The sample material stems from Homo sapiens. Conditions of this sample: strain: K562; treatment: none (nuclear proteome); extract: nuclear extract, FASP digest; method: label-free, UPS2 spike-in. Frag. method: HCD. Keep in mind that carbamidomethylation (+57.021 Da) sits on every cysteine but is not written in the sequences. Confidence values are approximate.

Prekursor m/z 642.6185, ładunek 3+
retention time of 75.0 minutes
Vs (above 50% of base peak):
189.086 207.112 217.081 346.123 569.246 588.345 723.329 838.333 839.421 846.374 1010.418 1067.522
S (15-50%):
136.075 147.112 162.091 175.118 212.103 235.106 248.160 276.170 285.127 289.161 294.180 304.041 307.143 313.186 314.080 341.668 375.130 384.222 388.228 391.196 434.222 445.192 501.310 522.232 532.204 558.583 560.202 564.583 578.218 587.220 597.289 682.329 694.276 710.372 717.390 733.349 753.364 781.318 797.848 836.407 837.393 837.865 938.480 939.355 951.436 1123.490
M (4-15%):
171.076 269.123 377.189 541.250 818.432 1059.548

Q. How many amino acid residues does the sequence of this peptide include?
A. The peptide is 18 residues long.

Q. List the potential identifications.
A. FSPNGYHIATGSGDNTCK, probability 0.99

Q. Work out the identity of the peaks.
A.
* 207.112 = a2
* 846.374 = y16++
* 1010.418 = y10
* 569.246 = internal PNGYH
* 838.333 = y8
* 235.106 = b2
* 147.112 = y1
* 307.143 = y2
* 564.583 = y16+++
* 1123.490 = y11
* 522.232 = y4
* 682.329 = internal PNGYHI
* 694.276 = y6
* 781.318 = y7
* 797.848 = y15++
* 837.865 = y16-NH3++
* 136.075 = imm. Y
* 269.123 = internal PNG